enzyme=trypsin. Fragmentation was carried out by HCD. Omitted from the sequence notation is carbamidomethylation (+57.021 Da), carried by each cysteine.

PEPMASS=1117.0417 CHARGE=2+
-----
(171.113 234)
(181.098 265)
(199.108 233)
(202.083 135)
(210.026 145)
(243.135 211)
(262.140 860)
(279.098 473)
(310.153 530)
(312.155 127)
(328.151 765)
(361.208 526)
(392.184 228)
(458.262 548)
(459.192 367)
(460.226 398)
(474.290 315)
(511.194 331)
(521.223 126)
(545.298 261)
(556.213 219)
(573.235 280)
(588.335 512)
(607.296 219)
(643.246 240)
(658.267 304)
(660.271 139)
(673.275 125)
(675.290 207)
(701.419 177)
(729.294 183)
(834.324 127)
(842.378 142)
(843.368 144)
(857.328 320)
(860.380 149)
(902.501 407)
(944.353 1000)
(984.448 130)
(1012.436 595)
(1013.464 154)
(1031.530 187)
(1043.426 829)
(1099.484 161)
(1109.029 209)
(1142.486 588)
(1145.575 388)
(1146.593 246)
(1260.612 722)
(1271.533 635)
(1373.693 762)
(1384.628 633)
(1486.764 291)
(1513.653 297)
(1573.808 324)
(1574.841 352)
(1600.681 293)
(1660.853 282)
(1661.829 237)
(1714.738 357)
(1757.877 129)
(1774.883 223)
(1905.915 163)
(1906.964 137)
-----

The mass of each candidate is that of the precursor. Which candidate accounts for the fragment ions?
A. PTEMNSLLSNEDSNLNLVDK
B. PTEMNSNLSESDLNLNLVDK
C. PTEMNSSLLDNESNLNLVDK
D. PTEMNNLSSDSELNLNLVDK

Pick C, PTEMNSSLLDNESNLNLVDK. Matching the b and y ions to the spectrum gives 16 for A, 14 for B, 21 for C and 12 for D.

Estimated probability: 99%
Fragment assignments:
171.113 a2
181.098 b2-H2O
199.108 b2
202.083 int NS
262.140 y2
328.151 b3
361.208 y3
459.192 b4
474.290 y4
556.213 b5-NH3
573.235 b5
588.335 y5
643.246 b6-NH3
660.271 b6
701.419 y6
729.294 b7-H2O
842.378 b8-H2O
843.368 b8-NH3
860.380 b8
902.501 y8
1031.530 y9
1145.575 y10
1260.612 y11
1373.693 y12
1486.764 y13
1573.808 y14
1660.853 y15
1757.877 y16-NH3
1774.883 y16
1905.915 y17